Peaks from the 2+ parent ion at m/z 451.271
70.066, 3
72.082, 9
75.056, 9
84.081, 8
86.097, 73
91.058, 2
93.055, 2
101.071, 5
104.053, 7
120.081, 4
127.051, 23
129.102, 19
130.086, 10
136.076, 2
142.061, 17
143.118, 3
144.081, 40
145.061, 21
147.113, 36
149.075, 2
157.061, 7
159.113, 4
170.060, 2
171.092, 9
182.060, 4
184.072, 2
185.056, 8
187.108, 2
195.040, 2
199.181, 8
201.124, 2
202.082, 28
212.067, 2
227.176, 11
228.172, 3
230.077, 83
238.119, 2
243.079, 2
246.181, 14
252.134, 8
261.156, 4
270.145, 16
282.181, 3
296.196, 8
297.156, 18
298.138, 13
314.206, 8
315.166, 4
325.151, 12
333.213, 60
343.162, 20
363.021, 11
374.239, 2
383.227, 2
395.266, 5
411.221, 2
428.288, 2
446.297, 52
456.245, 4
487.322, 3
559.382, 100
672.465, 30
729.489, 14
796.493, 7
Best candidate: D(cam)GLLISVK - 60%; or (cam)-DGLLISVK - 30%
Source protein: T9SS sorting signal type C domain-containing protein (SAMN05444388_1341, A0A1M5WDX0); Residues: 387-394; Protein's organism: Flavobacterium johnsoniae
Labelled peaks for the first candidate:
| m/z | ion |
|---|---|
| 147.11 | y1 |
| 246.18 | y2 |
| 333.21 | y3 |
| 446.30 | y4 |
| 559.38 | y5 |
| 672.47 | y6 |
| 729.49 | y7 |
| 230.08 | b2 |
| 343.16 | b3 |
| 456.25 | b4 |
| 129.10 | y1-H2O |
| 130.09 | y1-NH3 |
| 228.17 | y2-H2O |
| 428.29 | y4-H2O |
| 212.07 | b2-H2O |
| 325.15 | b3-H2O |
| 145.06 | a1 |
| 202.08 | a2 |
| 315.17 | a3 |
| 159.11 | int(SV-CO) |
| 187.11 | int(SV) |
| 199.18 | int(LL-CO) |
| 201.12 | int(IS) |
| 227.18 | int(LL) |
| 296.20 | int(LIS-H2O) |
| 314.21 | int(LIS) |
| 72.08 | imm(V) |
| 84.08 | imm(K-NH3) |
| 86.10 | imm(L/I) |

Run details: This one is from Flavobacterium johnsoniae. Experimental condition: strain: CJ1827 (streptomycin-resistant derivative of ATCC 17061); material: cell lysate; medium: Casitone Yeast Extract (CYE); extract: anti-GFP co-immunoprecipitation after DSSO cross-linking. Cleaved with trypsin. The instrument in this experiment was Q Exactive Plus. Charge deconvolution was applied to those fragments whose charge was readable.